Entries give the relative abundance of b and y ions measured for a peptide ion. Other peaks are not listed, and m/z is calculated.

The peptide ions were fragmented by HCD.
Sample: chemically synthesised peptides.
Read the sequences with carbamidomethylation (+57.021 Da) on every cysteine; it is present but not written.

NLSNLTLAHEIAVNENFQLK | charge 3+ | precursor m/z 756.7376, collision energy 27
147.113 4 y1
228.134 38 b2
260.197 4 y2
315.166 5 b3
325.187 2 y5(2+)
388.255 3 y3
429.209 2 b4
496.264 3 y8(2+)
535.324 3 y4
542.293 4 b5
547.285 4 b10(2+)
639.346 2 b12(2+)
643.341 4 b6
649.367 5 y5
721.375 7 y12(2+)
756.425 70 b7
778.409 8 y6
810.423 2 b15(2+)
813.436 7 y14(2+)
863.960 17 y15(2+)
892.452 21 y7
920.502 8 y16(2+)
977.523 21 y17(2+)
991.521 10 y8
1021.039 100 y18(2+)
1062.558 15 y9
1077.581 2 y19(2+)
1175.642 8 y10
1206.648 2 b11
1277.685 3 b12
1304.684 4 y11
1441.743 4 y12
1512.781 3 y13

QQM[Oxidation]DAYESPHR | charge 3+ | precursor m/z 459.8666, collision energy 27
156.593 5 y2(2+)
175.119 19 y1
205.119 33 y3(2+)
248.635 37 y4(2+)
257.124 5 b2
312.178 13 y2
313.156 5 y5(2+)
394.688 28 y6(2+)
404.160 1 b3
409.231 95 y3
430.206 11 y7(2+)
487.720 19 y8(2+)
496.263 100 y4
519.187 14 b4
561.238 22 y9(2+)
590.224 37 b5
625.305 75 y5
753.287 12 b6
788.369 25 y6
859.406 2 y7
882.330 4 b7
974.433 2 y8

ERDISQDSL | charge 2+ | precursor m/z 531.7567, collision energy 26
132.102 45 y1
219.134 64 y2
286.151 6 b2
334.161 10 y3
365.180 4 b6(2+)
422.693 23 b7(2+)
462.219 5 y4
466.209 33 b8(2+)
514.262 39 b4
549.251 6 y5
601.294 30 b5
729.353 61 b6
844.380 100 b7
931.412 71 b8

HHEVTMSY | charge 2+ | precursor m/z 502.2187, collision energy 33
182.081 100 y1
252.122 2 b4(2+)
269.113 64 y2
275.125 50 b2
302.646 9 b5(2+)
368.166 2 b6(2+)
400.154 1 y3
404.168 21 b3
411.682 4 b7(2+)
503.236 25 b4
604.284 34 b5
735.324 17 b6
822.356 7 b7

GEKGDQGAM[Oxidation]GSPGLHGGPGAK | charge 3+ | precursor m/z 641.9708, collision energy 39
147.113 27 y1
187.071 10 b2
218.150 12 y2
275.171 6 y3
312.167 37 y7(2+)
315.166 3 b3
336.651 2 b7(2+)
368.709 4 y8(2+)
372.188 6 b4
372.224 30 y4
397.219 6 y9(2+)
429.246 30 y5
445.746 48 y10(2+)
486.267 93 y6
487.215 10 b5
489.262 2 y11(2+)
591.290 3 y13(2+)
615.273 9 b6
623.326 64 y7
655.320 4 y15(2+)
672.295 13 b7
736.410 13 y8
743.332 21 b8
793.432 29 y9
869.420 2 y19(2+)
890.484 100 y10
947.389 2 b10
977.516 6 y11
1034.538 16 y12
1181.573 2 y13

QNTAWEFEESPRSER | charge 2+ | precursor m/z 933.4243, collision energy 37
175.119 100 y1
243.109 62 b2
344.156 36 b3
391.194 40 y3
415.194 21 b4
430.715 13 y7(2+)
568.770 49 y9(2+)
644.347 23 y5
726.331 20 y11(2+)
731.379 26 y6
812.374 13 y13(2+)
860.422 21 y7
869.395 14 y14(2+)
1136.533 24 y9
1451.655 18 y11
1691.730 12 b14

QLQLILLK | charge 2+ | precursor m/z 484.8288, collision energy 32
147.113 96 y1
242.150 38 b2
260.197 87 y2
364.257 1 y6(2+)
370.208 7 b3
373.281 100 y3
483.293 4 b4
486.365 68 y4
596.377 4 b5
599.449 78 y5
727.508 64 y6
822.545 1 b7
840.592 12 y7

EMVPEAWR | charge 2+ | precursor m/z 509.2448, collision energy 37
175.119 15 y1
261.090 26 b2
329.669 27 y5(2+)
361.198 3 y2
432.235 29 y3
561.278 23 y4
658.331 100 y5
757.399 11 y6

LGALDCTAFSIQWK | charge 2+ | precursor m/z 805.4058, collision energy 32
147.113 14 y1
171.113 61 b2
242.150 100 b3
333.192 43 y2
355.234 6 b4
461.251 32 y3
470.261 12 b5
570.779 4 y9(2+)
574.335 18 y4
661.367 39 y5
731.339 1 b7
802.376 2 b8
808.435 42 y6
879.472 39 y7
949.445 2 b9
980.520 38 y8
1036.477 3 b10
1140.551 33 y9
1255.578 60 y10
1368.662 11 y11
1439.699 3 y12
1496.720 5 y13